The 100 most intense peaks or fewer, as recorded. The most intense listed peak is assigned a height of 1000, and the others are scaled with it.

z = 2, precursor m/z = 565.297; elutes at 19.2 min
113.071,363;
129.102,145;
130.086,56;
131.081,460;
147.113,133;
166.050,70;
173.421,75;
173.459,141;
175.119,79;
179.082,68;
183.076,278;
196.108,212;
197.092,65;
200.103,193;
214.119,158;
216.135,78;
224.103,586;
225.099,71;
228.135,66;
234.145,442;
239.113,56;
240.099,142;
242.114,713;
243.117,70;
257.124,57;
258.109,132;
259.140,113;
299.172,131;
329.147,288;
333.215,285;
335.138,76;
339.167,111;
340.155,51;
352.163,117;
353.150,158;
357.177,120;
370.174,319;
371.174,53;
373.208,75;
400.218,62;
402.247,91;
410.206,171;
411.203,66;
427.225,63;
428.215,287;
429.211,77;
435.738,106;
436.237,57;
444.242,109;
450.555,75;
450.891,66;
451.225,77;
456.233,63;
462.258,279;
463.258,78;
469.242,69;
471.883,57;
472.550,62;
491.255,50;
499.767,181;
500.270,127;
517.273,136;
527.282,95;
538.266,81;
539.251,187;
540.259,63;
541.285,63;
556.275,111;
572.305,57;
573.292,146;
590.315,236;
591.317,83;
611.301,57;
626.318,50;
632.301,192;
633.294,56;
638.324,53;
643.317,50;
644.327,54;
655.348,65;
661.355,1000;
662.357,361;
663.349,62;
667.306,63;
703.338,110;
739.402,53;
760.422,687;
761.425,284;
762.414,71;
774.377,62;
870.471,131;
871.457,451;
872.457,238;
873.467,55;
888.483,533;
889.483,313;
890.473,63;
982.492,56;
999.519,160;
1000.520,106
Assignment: (ac)-AQQVAQEVSK (more likely than not)
Peak labels:
- 147.11: y1
- 234.15: y2
- 333.22: y3
- 462.26: y4
- 590.32: y5
- 661.36: y6
- 760.42: y7
- 888.48: y8
- 242.11: b2
- 370.17: b3
- 469.24: b4
- 129.10: y1-18
- 130.09: y1-17
- 216.14: y2-18
- 444.24: y4-18
- 572.31: y5-18
- 573.29: y5-17
- 644.33: y6-17
- 870.47: y8-18
- 871.46: y8-17
- 435.74: y8-18^2
- 999.52: y9-17
- 499.77: y9-18^2
- 224.10: b2-18
- 352.16: b3-18
- 353.15: b3-17
- 214.12: a2
- 200.10: internal AQ
- 228.14: internal QV
- 240.10: internal QE-18
- 257.12: internal QQ
- 258.11: internal QE
- 299.17: internal QVA
- 329.15: internal AQE
- 339.17: internal QEV-18
- 357.18: internal QEV
- 428.22: internal VAQE
- 243.12: b2 iso1
- 371.17: b3 iso1
- 436.24: y8-18^2 iso1
- 463.26: y4 iso1
- 500.27: y9-18^2 iso1
- 591.32: y5 iso1
- 662.36: y6 iso1
- 761.43: y7 iso1
- 872.46: y8-17 iso1
- 873.47: y8-17 iso2
- 889.48: y8 iso1
- 1000.52: y9-17 iso1

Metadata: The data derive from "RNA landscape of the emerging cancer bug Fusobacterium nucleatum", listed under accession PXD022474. organism=Fusobacterium nucleatum subsp. nucleatum ATCC 23726. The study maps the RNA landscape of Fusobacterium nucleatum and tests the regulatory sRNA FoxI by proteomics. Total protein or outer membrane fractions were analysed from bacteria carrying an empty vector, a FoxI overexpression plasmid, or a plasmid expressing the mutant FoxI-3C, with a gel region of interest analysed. Experimental condition: strain: ATCC 23726. Protease: trypsin. The instrument in this experiment was Orbitrap Fusion; ions were fragmented by HCD.